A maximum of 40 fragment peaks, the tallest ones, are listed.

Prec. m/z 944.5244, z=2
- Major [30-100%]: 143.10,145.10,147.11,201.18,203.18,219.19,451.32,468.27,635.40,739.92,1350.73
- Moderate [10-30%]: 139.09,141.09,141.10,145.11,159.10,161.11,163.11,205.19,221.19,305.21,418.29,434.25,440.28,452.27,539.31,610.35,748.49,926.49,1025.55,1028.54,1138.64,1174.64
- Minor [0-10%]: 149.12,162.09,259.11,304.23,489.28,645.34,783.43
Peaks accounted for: y1 451.32, y4 783.43, b4 645.34
Rank 1: (itraq8)-PGADVTFIC(cam)TAK(itraq8), probability 65% or another sequence or form, probability 35%

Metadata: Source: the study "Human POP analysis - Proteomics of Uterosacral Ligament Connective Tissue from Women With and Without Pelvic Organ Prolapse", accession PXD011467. Biological source: Homo sapiens. Conditions of this sample: material: uterosacral ligament connective tissue. Protease for the digest: trypsin. These spectra were measured on Q Exactive.